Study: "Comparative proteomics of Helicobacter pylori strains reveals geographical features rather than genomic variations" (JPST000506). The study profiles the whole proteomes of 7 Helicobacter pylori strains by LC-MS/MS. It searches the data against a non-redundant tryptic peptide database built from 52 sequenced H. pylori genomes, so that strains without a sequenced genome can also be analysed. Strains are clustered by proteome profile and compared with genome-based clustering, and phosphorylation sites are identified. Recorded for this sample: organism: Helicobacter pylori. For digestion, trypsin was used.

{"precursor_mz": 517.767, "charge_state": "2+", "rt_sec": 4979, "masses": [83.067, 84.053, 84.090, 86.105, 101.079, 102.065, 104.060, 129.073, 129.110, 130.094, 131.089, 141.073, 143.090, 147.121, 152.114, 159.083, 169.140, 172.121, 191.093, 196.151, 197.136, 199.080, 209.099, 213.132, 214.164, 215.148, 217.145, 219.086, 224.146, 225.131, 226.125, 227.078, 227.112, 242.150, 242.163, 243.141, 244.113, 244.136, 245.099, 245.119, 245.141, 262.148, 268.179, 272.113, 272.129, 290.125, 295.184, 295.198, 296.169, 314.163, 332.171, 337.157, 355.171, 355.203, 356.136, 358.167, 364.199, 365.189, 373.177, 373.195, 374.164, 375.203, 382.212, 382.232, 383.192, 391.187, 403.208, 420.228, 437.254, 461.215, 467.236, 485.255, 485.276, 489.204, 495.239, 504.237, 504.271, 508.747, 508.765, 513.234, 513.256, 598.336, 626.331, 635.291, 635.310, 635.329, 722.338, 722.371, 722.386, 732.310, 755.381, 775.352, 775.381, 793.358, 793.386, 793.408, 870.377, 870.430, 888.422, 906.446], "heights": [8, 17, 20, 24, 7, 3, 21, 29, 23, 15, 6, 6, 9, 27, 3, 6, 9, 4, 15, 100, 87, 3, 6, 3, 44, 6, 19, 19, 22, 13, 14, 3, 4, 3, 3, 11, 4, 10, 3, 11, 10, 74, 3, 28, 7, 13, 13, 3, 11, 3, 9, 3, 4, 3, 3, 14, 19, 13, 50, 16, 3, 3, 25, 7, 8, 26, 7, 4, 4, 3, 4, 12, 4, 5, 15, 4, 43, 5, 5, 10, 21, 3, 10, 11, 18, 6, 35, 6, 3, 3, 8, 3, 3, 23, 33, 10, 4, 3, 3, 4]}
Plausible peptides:
  QIASMLEDK 0.99
Modified residues: none
Chemical formula: C43H75N11O16S
Calculated monoisotopic mass: 1033.5114 Da
Matched intensity: 24%
Species: Helicobacter pylori
Measured neutral mass: 1033.519 Da
Residues whose order the peaks leave open: E7-D8
Ions assigned: y3 +EDK (391.187), y4 +L (504.271), y5 +M (635.310), y6 +S (722.338), y7 +A (793.386), y8 +I (906.446), b2 +QI (242.150), b8 (888.422), y2-17 (245.119), y3-18 (373.177), y3-17 (374.164), y7-18 (775.352), b3-18 (295.184), b4-18 (382.212), b4-17 (383.192), b5-18 (513.256), b6-18 (626.331), b7-18 (755.381), precursor-18^2 (508.765), internal-MLED (489.204)